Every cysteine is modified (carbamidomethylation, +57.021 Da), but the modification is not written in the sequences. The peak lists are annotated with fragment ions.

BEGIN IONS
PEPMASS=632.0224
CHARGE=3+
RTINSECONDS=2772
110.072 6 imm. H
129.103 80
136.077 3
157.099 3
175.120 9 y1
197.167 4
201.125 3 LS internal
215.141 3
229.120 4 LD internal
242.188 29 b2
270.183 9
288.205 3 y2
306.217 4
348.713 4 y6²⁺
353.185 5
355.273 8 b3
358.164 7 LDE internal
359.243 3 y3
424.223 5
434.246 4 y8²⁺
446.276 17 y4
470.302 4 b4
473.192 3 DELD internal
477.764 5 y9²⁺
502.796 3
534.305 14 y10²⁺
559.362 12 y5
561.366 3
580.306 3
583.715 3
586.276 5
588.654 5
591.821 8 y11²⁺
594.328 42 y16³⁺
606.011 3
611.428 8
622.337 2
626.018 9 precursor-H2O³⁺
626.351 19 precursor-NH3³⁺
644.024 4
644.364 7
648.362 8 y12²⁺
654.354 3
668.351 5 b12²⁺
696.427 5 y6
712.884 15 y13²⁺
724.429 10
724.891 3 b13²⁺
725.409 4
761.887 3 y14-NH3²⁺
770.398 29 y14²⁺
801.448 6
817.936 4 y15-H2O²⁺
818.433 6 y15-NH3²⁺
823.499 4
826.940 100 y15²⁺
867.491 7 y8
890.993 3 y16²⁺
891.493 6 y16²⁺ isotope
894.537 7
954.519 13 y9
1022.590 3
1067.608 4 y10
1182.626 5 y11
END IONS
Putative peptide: IKLDELDLSGNHLSAIR (confidence 0.99)
Modified residues: none | Molecular formula: C82H140N24O27 | Calculated mass: 1893.0320 Da | Precursor mass error: +7.1 ppm | Cleavages seen: 15 of 16 | Order not shown by the fragments: G10-N11

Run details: Sample from Homo sapiens. Dissociation method: HCD.